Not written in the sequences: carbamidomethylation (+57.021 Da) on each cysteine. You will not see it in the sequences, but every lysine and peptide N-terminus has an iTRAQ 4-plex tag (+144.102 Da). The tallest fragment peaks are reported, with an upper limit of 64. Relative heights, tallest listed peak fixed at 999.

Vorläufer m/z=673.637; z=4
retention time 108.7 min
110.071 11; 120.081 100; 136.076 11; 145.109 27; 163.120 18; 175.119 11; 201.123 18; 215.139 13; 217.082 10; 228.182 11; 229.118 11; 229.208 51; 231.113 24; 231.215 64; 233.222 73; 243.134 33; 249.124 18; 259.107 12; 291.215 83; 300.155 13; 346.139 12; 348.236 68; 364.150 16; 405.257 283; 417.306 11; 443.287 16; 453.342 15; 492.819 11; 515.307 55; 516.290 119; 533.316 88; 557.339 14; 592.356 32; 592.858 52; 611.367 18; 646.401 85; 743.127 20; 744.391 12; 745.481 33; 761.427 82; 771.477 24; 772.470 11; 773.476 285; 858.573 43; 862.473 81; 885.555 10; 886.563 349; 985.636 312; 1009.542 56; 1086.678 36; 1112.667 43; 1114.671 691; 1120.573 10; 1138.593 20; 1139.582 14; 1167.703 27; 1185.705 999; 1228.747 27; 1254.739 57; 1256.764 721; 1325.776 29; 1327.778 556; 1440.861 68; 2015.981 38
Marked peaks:
291.215 → y(1) +K
348.236 → y(2) +G
405.257 → y(3) +G
533.316 → y(4) +Q
646.401 → y(5) +L
761.427 → y(6) +D
862.473 → y(7) +T
1009.542 → y(8) +F
1138.593 → y(9) +E
417.306 → b(1) +K
773.476 → b(5)
886.563 → b(6) +I
985.636 → b(7) +V
1114.671 → b(8) +E
1185.705 → b(9) +A
1327.778 → b(11) +AA
1440.861 → b(12) +I
515.307 → y(4)-H2O
516.290 → y(4)-NH3
1120.573 → y(9)-H2O
1167.703 → b(9)-H2O
745.481 → a(5)
1086.678 → a(8)
201.123 → int. VE-CO
215.139 → int. EI-CO
217.082 → int. TD
229.118 → int. VE
231.113 → int. FT-H2O
243.134 → int. EI
249.124 → int. FT
300.155 → int. GEI
346.139 → int. FTD-H2O
364.150 → int. FTD
120.081 → imm F
145.109 → tag ion
Interpretation: KLGGEIVEAAAILEFTDLQGGK (confidence 99%)
PTMs: only the fixed ones; Theoretical neutral mass: 2690.5220 Da; Bonds covered: 17 of 21; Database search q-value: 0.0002

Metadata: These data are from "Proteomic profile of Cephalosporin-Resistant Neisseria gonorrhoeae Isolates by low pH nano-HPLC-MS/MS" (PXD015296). The sample was sourced from Neisseria gonorrhoeae. Sample details: material: cells; medium: GC agar; time: 20 h growth; extract: whole-cell lysate, tryptic peptides; itraq channels: reference strain ATCC 49226 (114) and three cephalosporin-resistant clinical isolates (115, 116, 117). The proteins had been digested by trypsin. Mass spectrometer used: Q Exactive.